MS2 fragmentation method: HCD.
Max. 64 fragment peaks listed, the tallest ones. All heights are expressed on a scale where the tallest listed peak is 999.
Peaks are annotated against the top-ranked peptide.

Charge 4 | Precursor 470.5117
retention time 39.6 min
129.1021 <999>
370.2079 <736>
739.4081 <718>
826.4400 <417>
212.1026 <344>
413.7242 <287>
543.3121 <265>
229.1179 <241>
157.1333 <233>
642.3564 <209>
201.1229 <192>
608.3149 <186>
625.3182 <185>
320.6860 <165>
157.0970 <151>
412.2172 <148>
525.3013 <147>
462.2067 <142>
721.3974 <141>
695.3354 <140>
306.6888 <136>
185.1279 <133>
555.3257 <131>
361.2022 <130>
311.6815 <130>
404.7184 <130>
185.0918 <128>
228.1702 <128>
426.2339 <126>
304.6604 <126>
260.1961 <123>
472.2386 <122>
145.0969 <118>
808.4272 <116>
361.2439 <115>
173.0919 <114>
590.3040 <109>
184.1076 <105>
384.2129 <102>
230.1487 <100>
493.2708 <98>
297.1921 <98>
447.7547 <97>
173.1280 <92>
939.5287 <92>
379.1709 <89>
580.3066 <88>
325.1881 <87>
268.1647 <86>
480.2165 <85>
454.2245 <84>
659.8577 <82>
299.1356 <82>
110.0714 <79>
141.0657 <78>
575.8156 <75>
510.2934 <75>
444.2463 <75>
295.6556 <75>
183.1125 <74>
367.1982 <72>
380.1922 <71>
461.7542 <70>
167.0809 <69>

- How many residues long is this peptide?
  The peptide is 19 residues long.

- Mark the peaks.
  y2 (260.1961) | y3 (361.2439) | y5 (555.3257) | y6 (642.3564) | y7 (739.4081) | y7++ (370.2079) | y8 (826.4400) | y8++ (413.7242) | y9 (939.5287) | b2 (228.1702) | b5 (543.3121) | b6++ (320.6860) | y7-H2O (721.3974) | y7-H2O++ (361.2022) | y8-H2O (808.4272) | y8-H2O++ (404.7184) | y12-H2O++ (575.8156) | y14-H2O++ (659.8577) | b5-H2O (525.3013) | b6-H2O++ (311.6815) | b9-H2O++ (426.2339) | b10-H2O++ (461.7542) | int TA-CO (145.0969) | int SP-CO (157.0970) | int AL-CO (157.1333) | int SP-H2O (167.0809) | int TA (173.0919) | int LS-CO (173.1280) | int LS-H2O (183.1125) | int SP (185.0918) | int AL (185.1279) | int LS (201.1229) | int LD (229.1179) | int TK (230.1487) | int PSGH (379.1709) | int KLDS (444.2463) | int PSGHT (480.2165) | int PSGHTK (608.3149) | immonium H (110.0714)

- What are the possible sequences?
  VKLDSPAGTALSPSGHTKL [very high, 99%]